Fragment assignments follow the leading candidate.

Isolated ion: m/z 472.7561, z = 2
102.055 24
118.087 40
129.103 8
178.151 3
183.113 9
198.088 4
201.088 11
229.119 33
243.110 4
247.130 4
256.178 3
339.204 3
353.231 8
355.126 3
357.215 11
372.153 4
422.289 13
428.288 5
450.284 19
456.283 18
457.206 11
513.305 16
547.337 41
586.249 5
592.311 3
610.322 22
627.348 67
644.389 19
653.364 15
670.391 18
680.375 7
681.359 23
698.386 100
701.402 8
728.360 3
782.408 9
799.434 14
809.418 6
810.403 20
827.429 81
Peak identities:
  118.087 y1+ +V
  247.130 y2+ +E
  357.215 b3+ +KLD
  456.283 b4+ +V
  513.305 b5+ +G
  627.348 b6+ +N
  698.386 b7+ +A
  827.429 b8+ +E
  229.119 y2-H2O+
  339.204 b3-H2O+
  610.322 b6-NH3+
  680.375 b7-H2O+
  681.359 b7-NH3+
  809.418 b8-H2O+
  810.403 b8-NH3+
  428.288 a4+
  670.391 a7+
  799.434 a8+
  201.088 int. AE
  243.110 int. GNA
  372.153 int. GNAE
  102.055 imm. E
Match: KLDVGNAEV
Conf.: confident
Next best: n/a
Chemical formula: C40H69N11O15 | Precursor error: +0.2 ppm | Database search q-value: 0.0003 | Protein: B-cell receptor-associated protein 31 (BCAP31, P51572) | Position in protein: 167-175 | Organism: Homo sapiens | Observed mass: 943.498 Da | Order not shown by the fragments: K1-D3
Probable second peptide in the scan: RVPPPPPIA (2+), giving b2+ 256.178, b3+ 353.231, b4+ 450.284, b5+ 547.337, b6+ 644.389

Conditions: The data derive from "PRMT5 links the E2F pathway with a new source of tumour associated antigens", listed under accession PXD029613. The sample analysed here came from Homo sapiens. Experimental condition: strain: HCT116; material: colon cancer cells. Prep note: protease digestion skipped. These spectra were measured on Orbitrap Fusion Lumos.